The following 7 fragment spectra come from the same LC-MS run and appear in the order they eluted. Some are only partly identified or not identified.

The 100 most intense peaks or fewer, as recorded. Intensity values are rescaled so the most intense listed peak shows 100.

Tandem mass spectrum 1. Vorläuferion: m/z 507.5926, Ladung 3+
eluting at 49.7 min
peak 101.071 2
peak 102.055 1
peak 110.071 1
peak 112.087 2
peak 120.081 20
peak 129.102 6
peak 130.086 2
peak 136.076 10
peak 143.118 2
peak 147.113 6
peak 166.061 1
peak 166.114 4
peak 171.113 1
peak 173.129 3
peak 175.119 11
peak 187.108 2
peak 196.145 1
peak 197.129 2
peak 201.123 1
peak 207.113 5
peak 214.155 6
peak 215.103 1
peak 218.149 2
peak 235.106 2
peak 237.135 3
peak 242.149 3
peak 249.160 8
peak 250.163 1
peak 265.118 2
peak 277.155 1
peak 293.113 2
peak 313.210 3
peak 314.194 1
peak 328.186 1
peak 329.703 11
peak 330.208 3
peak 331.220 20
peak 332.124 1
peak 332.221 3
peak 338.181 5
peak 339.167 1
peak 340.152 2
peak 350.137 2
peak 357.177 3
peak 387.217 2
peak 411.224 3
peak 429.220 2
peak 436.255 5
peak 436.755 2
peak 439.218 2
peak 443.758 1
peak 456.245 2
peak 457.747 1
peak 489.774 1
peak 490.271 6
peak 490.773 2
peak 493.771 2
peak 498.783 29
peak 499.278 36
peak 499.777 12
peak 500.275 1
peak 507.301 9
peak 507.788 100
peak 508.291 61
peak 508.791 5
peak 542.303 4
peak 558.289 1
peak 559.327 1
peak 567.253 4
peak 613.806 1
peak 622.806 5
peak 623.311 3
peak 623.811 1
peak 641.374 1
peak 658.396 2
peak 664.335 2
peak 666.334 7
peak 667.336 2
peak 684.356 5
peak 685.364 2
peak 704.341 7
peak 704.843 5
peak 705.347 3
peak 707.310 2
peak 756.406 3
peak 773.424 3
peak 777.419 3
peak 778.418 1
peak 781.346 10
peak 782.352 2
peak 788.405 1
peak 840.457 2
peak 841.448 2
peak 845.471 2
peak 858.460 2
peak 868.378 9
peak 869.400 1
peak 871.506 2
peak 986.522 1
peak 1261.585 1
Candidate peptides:
1) IYEEN[Deamidated]SRPELAAK, probability 0.95
Monoisotopic mass: 1519.7518 Da
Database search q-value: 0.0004
Labelled peaks: 102.055 imm E | 112.087 imm R-NH3 | 129.102 y1-H2O | 130.086 y1-NH3 | 136.076 imm Y | 147.113 y1 | 201.123 y2-NH3 | 218.149 y2 | 249.160 a2 | 250.163 a2 isotope | 277.155 b2 | 436.255 y8^2 | 436.755 y8^2 isotope | 493.771 y9^2 | 558.289 y10^2 | 613.806 y11-H2O^2 | 622.806 y11^2 | 623.311 y11^2 isotope | 623.811 y11^2 2nd isotope | 704.341 y12^2 | 704.843 y12^2 isotope | 705.347 y12^2 2nd isotope | 871.506 y8 | 986.522 y9

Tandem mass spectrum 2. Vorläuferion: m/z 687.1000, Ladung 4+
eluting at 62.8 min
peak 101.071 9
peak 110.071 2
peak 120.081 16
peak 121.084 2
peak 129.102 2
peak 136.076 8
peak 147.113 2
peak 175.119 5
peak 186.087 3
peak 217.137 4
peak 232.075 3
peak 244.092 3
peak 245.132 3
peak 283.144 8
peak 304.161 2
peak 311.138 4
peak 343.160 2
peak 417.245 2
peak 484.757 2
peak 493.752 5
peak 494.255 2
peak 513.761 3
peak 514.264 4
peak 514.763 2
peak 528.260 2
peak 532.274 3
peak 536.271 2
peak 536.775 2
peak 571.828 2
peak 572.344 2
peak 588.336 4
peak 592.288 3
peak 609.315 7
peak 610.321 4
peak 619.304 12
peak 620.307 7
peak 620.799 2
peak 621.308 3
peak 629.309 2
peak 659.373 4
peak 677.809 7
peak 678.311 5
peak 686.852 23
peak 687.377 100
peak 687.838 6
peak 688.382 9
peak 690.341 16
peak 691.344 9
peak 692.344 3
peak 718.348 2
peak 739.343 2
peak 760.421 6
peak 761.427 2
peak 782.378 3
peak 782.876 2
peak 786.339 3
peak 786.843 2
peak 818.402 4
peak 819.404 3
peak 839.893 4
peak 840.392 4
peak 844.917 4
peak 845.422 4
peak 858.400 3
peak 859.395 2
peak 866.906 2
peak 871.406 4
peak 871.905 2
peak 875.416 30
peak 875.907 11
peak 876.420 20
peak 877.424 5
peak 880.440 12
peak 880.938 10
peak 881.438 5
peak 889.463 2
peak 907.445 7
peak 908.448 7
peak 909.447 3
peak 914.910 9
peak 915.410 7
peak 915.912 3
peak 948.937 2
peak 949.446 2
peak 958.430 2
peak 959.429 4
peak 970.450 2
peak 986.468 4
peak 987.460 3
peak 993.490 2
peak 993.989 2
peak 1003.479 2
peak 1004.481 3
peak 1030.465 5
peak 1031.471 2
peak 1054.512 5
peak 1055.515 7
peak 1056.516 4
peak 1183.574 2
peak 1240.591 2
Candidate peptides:
1) KVH[Carbamidomethyl]ALSIGENSVHGSDAPETAAQEIK, probability 0.15
2) KVHALSIGENSVH[Carbamidomethyl]GSDAPETAAQEIK, probability 0.10
3) K[Carbamidomethyl]VHALSIGENSVHGSDAPETAAQEIK, probability 0.05
Too few site-determining ions to place the modification firmly.
Labelled peaks (first sequence): 101.071 imm Q | 110.071 imm H | 129.102 y1-H2O | 147.113 y1 | 484.757 y9-H2O^2 | 493.752 y9^2 | 494.255 y9^2 isotope | 588.336 y5 | 659.373 y6 | 718.348 y14-H2O^2 | 760.421 y7 | 761.427 y7 isotope | 844.917 b16^2 | 845.422 b16^2 isotope | 880.440 b17^2 | 880.938 b17^2 isotope | 881.438 b17^2 2nd isotope | 889.463 y8 | 970.450 y19^2 | 993.490 b19^2 | 993.989 b19^2 isotope

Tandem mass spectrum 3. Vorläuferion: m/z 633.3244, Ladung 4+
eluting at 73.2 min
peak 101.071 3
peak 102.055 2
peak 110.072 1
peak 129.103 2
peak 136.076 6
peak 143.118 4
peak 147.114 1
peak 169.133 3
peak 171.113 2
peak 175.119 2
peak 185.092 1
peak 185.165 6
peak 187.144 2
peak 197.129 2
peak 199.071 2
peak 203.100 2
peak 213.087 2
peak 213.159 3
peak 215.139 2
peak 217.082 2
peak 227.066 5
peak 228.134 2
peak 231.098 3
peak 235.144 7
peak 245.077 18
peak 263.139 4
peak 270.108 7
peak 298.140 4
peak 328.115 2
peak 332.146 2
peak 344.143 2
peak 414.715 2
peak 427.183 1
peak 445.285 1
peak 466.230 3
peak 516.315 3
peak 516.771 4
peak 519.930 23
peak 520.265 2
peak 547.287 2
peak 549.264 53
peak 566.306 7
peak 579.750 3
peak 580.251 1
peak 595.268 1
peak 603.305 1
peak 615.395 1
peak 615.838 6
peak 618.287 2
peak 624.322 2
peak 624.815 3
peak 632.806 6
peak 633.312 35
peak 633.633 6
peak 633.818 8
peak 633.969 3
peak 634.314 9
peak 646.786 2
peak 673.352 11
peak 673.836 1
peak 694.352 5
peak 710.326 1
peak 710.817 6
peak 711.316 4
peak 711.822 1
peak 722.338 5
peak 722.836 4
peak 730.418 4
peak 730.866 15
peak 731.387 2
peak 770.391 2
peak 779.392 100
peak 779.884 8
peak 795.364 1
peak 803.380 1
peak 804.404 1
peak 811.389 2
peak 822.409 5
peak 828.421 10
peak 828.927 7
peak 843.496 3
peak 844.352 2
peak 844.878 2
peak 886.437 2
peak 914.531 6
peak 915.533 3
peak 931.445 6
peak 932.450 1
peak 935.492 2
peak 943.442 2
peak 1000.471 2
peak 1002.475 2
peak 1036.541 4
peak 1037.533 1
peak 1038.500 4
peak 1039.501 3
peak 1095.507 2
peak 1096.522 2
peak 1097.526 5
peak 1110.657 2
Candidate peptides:
1) VYAGSN[Deamidated]HPHEAQQPVALDVAALNK, probability 0.55
2) VYAGSNHPHEAQQPVALDVAALNK isolated at M+1, probability 0.20
3) VYAGSNHPHEAQ[Deamidated]QPVALDVAALNK, probability 0.05
Labelled peaks (first sequence): 101.071 imm Q | 102.055 imm E | 110.072 imm H | 129.103 y1-H2O | 136.076 imm Y | 147.114 y1 | 235.144 a2 | 263.139 b2 | 445.285 y4 | 516.315 y5 | 646.786 b12^2 | 710.817 b13^2 | 711.316 b13^2 isotope | 711.822 b13^2 2nd isotope | 730.418 y7 | 843.496 y8 | 914.531 y9 | 915.533 y9 isotope | 1110.657 y11

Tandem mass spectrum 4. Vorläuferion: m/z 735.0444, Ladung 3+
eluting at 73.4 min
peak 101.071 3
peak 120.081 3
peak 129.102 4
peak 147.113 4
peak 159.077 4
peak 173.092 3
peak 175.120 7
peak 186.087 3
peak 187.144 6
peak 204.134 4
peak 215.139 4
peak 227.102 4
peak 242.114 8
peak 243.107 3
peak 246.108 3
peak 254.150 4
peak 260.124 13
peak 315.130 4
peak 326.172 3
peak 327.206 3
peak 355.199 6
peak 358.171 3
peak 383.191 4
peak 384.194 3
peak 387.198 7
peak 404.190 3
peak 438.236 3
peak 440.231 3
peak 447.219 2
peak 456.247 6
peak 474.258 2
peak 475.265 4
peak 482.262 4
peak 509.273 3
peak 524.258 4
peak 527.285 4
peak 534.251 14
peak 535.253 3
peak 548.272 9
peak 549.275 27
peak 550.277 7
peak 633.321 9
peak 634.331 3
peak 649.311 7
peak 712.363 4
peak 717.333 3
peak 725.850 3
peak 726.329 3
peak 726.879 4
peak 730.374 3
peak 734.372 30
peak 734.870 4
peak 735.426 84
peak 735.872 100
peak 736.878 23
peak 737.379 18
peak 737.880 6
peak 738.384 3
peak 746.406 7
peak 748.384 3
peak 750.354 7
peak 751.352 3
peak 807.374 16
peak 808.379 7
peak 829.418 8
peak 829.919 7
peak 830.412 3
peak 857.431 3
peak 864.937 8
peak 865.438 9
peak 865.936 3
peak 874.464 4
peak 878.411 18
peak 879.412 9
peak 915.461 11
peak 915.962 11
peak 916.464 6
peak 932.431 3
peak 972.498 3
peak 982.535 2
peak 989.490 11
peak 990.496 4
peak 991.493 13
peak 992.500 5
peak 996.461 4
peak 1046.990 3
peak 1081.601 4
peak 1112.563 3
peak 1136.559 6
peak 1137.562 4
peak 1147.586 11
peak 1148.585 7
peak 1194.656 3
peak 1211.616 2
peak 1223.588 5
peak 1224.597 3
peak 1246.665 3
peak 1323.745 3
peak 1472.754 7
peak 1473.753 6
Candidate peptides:
1) TGTLTAGQPEVGVIAGPEHPDR isolated at M+1, probability 0.99
Monoisotopic mass: 2201.1077 Da
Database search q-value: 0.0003
Labelled peaks: 101.071 imm Q | 159.077 b2 | 173.092 internal-TA | 175.120 y1 | 186.087 internal-GQ | 187.144 internal-TL-CO | 215.139 internal-TL | 227.102 internal-PE | 242.114 b3-H2O | 260.124 b3 | 326.172 internal-PEV | 355.199 b4-H2O | 358.171 internal-TAGQ | 383.191 internal-PEVG | 387.198 y3 | 404.190 y7^2 | 456.247 b5-H2O | 474.258 b5 | 482.262 internal-PEVGV | 524.258 y4 | 527.285 b6-H2O | 712.363 b8-H2O | 730.374 b8 | 750.354 y6 | 751.352 y6 isotope | 807.374 y7 | 808.379 y7 isotope | 829.418 y16^2 | 829.919 y16^2 isotope | 864.937 y17^2 | 865.438 y17^2 isotope | 865.936 y17^2 2nd isotope | 878.411 y8 | 879.412 y8 isotope | 915.461 y18^2 | 915.962 y18^2 isotope | 916.464 y18^2 2nd isotope | 991.493 y9 | 992.500 y9 isotope | 1112.563 b12 | 1147.586 y11 | 1148.585 y11 isotope | 1211.616 b13 | 1246.665 y12 | 1472.754 y14 | 1473.753 y14 isotope

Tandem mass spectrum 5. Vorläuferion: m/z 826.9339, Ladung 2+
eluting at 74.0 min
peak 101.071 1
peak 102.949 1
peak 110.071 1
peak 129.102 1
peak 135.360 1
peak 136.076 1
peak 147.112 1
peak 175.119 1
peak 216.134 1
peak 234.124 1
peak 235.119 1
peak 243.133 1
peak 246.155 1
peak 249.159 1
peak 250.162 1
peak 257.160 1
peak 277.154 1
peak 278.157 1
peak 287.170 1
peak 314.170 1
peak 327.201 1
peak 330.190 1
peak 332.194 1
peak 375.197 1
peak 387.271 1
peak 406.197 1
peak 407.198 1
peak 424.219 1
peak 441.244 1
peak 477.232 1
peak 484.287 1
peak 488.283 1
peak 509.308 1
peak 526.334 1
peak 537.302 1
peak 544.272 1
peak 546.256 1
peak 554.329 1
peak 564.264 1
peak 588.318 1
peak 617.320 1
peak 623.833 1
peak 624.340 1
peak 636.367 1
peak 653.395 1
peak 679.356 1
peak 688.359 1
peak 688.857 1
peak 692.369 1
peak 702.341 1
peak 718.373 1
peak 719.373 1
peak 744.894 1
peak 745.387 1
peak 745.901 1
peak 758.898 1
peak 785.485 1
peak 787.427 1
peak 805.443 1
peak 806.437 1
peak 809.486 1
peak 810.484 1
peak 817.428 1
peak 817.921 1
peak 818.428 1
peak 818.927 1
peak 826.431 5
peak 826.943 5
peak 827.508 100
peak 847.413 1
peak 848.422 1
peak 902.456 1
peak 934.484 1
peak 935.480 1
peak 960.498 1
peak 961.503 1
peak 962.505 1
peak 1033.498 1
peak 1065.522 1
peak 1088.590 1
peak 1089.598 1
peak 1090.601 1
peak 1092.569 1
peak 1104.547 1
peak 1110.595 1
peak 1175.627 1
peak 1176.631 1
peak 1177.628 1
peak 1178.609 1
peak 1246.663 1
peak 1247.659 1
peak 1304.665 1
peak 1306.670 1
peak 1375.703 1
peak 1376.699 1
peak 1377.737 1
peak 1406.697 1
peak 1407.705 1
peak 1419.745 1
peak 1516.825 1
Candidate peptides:
1) YLEASKLETEIEAR isolated at M+1, probability 0.99
Monoisotopic mass: 1650.8465 Da
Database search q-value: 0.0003
Labelled peaks: 136.076 imm Y | 175.119 y1 | 216.134 internal-SK | 243.133 internal-LE | 246.155 y2 | 249.159 a2 | 250.162 a2 isotope | 277.154 b2 | 278.157 b2 isotope | 287.170 internal-ASK | 314.170 internal-LEA | 375.197 y3 | 406.197 b3 | 407.198 b3 isotope | 477.232 b4 | 488.283 y4 | 546.256 b5-H2O | 564.264 b5 | 588.318 y10^2 | 617.320 y5 | 623.833 y11^2 | 624.340 y11^2 isotope | 679.356 y12-H2O^2 | 688.359 y12^2 | 688.857 y12^2 isotope | 692.369 b6 | 718.373 y6 | 719.373 y6 isotope | 744.894 y13^2 | 787.427 b7-H2O | 805.443 b7 | 817.428 precursor-H2O^2 | 817.921 precursor-NH3^2 | 818.428 precursor-NH3^2 isotope | 818.927 precursor-NH3^2 2nd isotope | 826.431 precursor^2 | 847.413 y7 | 848.422 y7 isotope | 934.484 b8 | 935.480 b8 isotope | 960.498 y8 | 961.503 y8 isotope | 962.505 y8 2nd isotope | 1088.590 y9 | 1089.598 y9 isotope | 1090.601 y9 2nd isotope | 1175.627 y10 | 1176.631 y10 isotope | 1177.628 y10 2nd isotope | 1246.663 y11 | 1247.659 y11 isotope | 1375.703 y12 | 1376.699 y12 isotope | 1406.697 b12 | 1407.705 b12 isotope

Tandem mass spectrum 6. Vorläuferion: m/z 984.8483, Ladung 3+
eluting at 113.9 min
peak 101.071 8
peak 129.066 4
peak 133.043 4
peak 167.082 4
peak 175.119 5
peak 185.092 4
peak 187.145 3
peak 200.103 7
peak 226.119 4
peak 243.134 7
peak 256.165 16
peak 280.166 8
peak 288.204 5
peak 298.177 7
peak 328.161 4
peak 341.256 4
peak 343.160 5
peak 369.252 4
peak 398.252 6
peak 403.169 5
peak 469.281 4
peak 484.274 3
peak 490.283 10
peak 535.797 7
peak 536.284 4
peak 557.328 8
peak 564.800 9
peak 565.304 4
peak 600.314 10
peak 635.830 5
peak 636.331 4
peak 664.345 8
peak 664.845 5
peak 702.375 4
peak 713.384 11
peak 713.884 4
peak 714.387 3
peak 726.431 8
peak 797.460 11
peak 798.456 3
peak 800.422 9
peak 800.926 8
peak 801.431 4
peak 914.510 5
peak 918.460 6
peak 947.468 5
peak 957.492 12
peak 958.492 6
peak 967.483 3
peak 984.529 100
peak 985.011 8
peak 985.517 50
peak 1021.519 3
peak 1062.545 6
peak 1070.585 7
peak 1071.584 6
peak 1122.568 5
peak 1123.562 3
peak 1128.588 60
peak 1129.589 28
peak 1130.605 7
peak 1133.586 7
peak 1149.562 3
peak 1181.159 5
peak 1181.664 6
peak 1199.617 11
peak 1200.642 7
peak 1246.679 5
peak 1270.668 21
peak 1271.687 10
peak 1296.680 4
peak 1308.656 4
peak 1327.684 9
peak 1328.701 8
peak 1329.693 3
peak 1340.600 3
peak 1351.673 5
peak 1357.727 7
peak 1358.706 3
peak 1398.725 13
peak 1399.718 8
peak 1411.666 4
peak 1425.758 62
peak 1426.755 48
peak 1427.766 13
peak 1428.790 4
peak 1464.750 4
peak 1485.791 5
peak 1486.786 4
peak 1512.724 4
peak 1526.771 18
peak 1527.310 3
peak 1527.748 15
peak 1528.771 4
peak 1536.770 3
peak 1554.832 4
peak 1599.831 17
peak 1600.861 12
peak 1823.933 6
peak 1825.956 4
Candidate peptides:
1) RAAVAGSLAC[Carbamidomethyl]LEAGAQPSIPLSEEVADRI isolated at M+1, probability 0.99
Monoisotopic mass: 2950.5182 Da
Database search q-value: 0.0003
Labelled peaks: 101.071 imm Q | 129.066 internal-AG | 133.043 imm C(cam) | 167.082 internal-PS-H2O | 185.092 internal-PS | 200.103 internal-AQ | 226.119 internal-QP | 243.134 internal-LE | 280.166 internal-PSI-H2O | 288.204 y2 | 298.177 internal-PSI | 328.161 internal-AGAQ | 398.252 b4 | 469.281 b5 | 535.797 b11^2 | 564.800 y10^2 | 565.304 y10^2 isotope | 600.314 b12^2 | 635.830 b13^2 | 636.331 b13^2 isotope | 664.345 b14^2 | 664.845 b14^2 isotope | 702.375 y6 | 713.384 y13^2 | 713.884 y13^2 isotope | 714.387 y13^2 2nd isotope | 726.431 b8 | 797.460 b9 | 798.456 b9 isotope | 918.460 y8 | 957.492 b10 | 958.492 b10 isotope | 1070.585 b11 | 1071.584 b11 isotope | 1128.588 y10 | 1129.589 y10 isotope | 1199.617 b12 | 1270.668 b13 | 1327.684 b14 | 1398.725 b15 | 1399.718 b15 isotope | 1425.758 y13 | 1426.755 y13 isotope | 1427.766 y13 2nd isotope | 1526.771 b16 | 1536.770 y14-NH3 | 1823.933 b19

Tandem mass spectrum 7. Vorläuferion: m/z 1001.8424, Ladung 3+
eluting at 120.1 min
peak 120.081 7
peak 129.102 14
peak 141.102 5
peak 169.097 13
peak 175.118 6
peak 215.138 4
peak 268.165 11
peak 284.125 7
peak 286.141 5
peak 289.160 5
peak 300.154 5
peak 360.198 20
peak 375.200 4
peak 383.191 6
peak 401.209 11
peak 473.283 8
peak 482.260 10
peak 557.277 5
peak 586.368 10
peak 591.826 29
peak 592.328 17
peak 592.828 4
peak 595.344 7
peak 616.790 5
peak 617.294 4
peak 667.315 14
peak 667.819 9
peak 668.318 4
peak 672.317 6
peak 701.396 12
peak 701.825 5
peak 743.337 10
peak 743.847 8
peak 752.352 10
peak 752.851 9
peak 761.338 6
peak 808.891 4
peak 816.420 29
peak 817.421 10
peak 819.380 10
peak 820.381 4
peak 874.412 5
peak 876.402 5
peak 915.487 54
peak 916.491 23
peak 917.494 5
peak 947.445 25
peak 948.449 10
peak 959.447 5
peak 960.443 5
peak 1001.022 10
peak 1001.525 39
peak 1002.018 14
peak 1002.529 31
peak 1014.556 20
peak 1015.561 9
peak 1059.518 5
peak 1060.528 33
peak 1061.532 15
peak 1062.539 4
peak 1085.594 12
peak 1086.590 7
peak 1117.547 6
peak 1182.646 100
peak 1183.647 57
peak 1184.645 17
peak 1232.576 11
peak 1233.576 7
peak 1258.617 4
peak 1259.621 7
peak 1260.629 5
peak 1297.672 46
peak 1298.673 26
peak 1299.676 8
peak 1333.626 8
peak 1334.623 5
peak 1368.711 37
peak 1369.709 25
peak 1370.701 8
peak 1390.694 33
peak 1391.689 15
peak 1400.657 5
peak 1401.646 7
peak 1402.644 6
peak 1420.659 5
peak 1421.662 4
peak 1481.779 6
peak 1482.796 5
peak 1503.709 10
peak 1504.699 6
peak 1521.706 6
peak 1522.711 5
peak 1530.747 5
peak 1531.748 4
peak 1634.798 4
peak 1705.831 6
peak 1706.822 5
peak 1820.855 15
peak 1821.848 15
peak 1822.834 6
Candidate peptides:
1) KIAEDDFGALGDTSTLADPAVVDDLIANR isolated at M+1, probability 0.99
Monoisotopic mass: 3001.4880 Da
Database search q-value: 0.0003
Labelled peaks: 120.081 imm F | 141.102 internal-PA-CO | 169.097 internal-PA | 175.118 y1 | 215.138 internal-TL | 268.165 internal-PAV | 284.125 internal-ADP | 286.141 internal-LGD | 289.160 y2 | 300.154 internal-LAD | 360.198 y3 | 383.191 internal-DPAV | 473.283 y4 | 482.260 internal-PAVVD | 586.368 y5 | 591.826 y11^2 | 592.328 y11^2 isotope | 592.828 y11^2 2nd isotope | 616.790 b12^2 | 617.294 b12^2 isotope | 667.315 b13^2 | 667.819 b13^2 isotope | 668.318 b13^2 2nd isotope | 672.317 b6 | 701.396 y6 | 701.825 b14-H2O^2 | 752.352 b15-H2O^2 | 752.851 b15-H2O^2 isotope | 808.891 b16-H2O^2 | 816.420 y7 | 817.421 y7 isotope | 819.380 b7 | 820.381 b7 isotope | 876.402 b8 | 915.487 y8 | 916.491 y8 isotope | 917.494 y8 2nd isotope | 947.445 b9 | 948.449 b9 isotope | 959.447 b19^2 | 1014.556 y9 | 1015.561 y9 isotope | 1060.528 b10 | 1061.532 b10 isotope | 1062.539 b10 2nd isotope | 1085.594 y10 | 1086.590 y10 isotope | 1117.547 b11 | 1182.646 y11 | 1183.647 y11 isotope | 1184.645 y11 2nd isotope | 1232.576 b12 | 1233.576 b12 isotope | 1297.672 y12 | 1298.673 y12 isotope | 1299.676 y12 2nd isotope | 1333.626 b13 | 1334.623 b13 isotope | 1368.711 y13 | 1369.709 y13 isotope | 1420.659 b14 | 1421.662 b14 isotope | 1481.779 y14 | 1503.709 b15-H2O | 1521.706 b15 | 1522.711 b15 isotope | 1634.798 b16 | 1705.831 b17 | 1706.822 b17 isotope | 1820.855 b18 | 1821.848 b18 isotope

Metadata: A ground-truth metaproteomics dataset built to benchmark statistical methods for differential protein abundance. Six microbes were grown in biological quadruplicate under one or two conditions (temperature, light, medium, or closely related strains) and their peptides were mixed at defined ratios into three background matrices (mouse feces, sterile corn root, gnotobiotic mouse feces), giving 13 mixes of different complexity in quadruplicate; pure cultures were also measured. For digestion, trypsin was used. MS/MS on Orbitrap Exploris 480, fragmentation by HCD.